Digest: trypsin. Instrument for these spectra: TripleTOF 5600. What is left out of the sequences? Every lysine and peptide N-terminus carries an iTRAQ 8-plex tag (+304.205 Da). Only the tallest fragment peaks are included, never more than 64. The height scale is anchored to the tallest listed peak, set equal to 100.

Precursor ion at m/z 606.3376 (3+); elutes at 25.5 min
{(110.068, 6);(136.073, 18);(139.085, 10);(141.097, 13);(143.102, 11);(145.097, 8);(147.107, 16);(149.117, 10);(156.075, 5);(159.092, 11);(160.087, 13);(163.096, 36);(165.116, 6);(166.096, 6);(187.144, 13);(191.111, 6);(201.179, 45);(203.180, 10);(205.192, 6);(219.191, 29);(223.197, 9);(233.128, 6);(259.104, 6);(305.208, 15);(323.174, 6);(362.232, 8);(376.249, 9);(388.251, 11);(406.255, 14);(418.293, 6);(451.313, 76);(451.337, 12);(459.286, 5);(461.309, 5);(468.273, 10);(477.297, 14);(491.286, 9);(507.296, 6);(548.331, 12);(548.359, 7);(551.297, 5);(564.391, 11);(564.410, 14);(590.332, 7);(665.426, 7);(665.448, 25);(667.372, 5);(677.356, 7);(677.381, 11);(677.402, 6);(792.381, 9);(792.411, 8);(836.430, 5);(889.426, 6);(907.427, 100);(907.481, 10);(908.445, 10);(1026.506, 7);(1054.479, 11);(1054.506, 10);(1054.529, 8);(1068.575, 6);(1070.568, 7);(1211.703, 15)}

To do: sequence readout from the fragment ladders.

The 3+ precursor ion, m/z 606.3376, has neutral mass 1815.991 Da.

y ladder as read from the C-terminus, with water plus a proton (19.018) as the base:
y1 451.313: +432.295 = K(+304.21)
y2 564.410: +113.097 = L/I
y3 665.448: +101.038 = T
Remainder from the last y ion to MH+: 1151.55 = a gap that this step does not resolve

b series, read from the N-terminus, beginning at a proton (1.007):
b1 406.255: +405.248 = T with the terminal +304.21
b2 477.297: +71.042 = A
b3 548.331: +71.034 = A
b4 677.381: +129.050 = E

Across the two ladders, b 677.381 to the complement of y 665.448: 475.18 = a gap that this step does not resolve

From these steps alone: TAAE[475.18 Da]TLK. L is written for L/I.

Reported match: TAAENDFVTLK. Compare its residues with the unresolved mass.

- NDFV: calculated 475.207, observed 475.18
Calculated mass 1816.019 Da; observed 1815.991 Da.

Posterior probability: 0.90
Peak assignments: 406.26: b1, 451.31: y1, 459.29: b2-H2O, 477.30: b2, 548.33: b3, 564.41: y2, 665.45: y3, 677.38: b4, 889.43: b6-NH3